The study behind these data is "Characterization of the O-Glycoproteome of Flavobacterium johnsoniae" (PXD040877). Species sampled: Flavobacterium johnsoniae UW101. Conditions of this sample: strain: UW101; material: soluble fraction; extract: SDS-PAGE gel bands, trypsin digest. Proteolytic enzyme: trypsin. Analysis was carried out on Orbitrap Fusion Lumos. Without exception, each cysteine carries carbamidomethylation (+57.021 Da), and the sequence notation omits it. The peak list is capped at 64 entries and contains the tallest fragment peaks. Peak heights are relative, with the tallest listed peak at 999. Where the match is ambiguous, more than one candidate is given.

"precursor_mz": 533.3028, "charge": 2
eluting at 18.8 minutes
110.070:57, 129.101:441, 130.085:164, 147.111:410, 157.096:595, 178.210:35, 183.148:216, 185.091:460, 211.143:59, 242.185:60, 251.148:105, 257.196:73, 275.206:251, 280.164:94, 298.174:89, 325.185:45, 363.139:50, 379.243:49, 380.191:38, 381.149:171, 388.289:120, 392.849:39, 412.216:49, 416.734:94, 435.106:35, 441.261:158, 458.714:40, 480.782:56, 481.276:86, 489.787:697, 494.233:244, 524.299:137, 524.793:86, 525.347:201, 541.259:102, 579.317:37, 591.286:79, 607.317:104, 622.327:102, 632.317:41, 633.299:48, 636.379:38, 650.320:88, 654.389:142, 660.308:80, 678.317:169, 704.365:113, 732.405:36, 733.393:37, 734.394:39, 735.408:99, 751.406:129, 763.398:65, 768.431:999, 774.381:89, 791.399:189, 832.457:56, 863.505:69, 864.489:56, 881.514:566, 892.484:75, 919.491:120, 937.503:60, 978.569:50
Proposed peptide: SPINEHLKK (prob. 99%)
Calculated monoisotopic mass: 1064.5978 Da
Matched intensity: 88%
Backbone bonds with an ion: 8 of 8
Measured neutral mass: 1064.591 Da
Assignments:
110.070:57 <Imm-H>, 129.101:441 <y1-H2O>, 130.085:164 <y1-NH3>, 147.111:410 <y1>, 157.096:595 <a2>, 178.210:35 <?>, 183.148:216 <int. PI-CO>, 185.091:460 <b2>, 211.143:59 <int. PI>, 242.185:60 <int. LK>, 251.148:105 <int. HL>, 257.196:73 <y2-H2O>, 275.206:251 <y2>, 280.164:94 <b3-H2O>, 298.174:89 <b3>, 325.185:45 <int. PIN>, 363.139:50 <int. NEH-H2O>, 379.243:49 <int. HLK>, 380.191:38 <int. EHL>, 381.149:171 <int. NEH>, 388.289:120 <y3>, 392.849:39 <?>, 412.216:49 <b4>, 416.734:94 <?>, 435.106:35 <?>, 441.261:158 <y7++>, 458.714:40 <?>, 480.782:56 <y8-H2O++>, 481.276:86 <y8-NH3++>, 489.787:697 <y8++>, 494.233:244 <int. INEH>, 524.299:137 <prec-H2O++>, 524.793:86 <prec-NH3++>, 525.347:201 <y4>, 541.259:102 <b5>, 579.317:37 <?>, 591.286:79 <int. PINEH>, 607.317:104 <?>, 622.327:102 <?>, 632.317:41 <?>, 633.299:48 <?>, 636.379:38 <y5-H2O>, 650.320:88 <a6>, 654.389:142 <y5>, 660.308:80 <b6-H2O>, 678.317:169 <b6>, 704.365:113 <int. PINEHL>, 732.405:36 <?>, 733.393:37 <?>, 734.394:39 <?>, 735.408:99 <?>, 751.406:129 <y6-NH3>, 763.398:65 <?>, 768.431:999 <y6>, 774.381:89 <?>, 791.399:189 <b7>, 832.457:56 <?>, 863.505:69 <y7-H2O>, 864.489:56 <y7-NH3>, 881.514:566 <y7>, 892.484:75 <?>, 919.491:120 <b8>, 937.503:60 <?>, 978.569:50 <y8>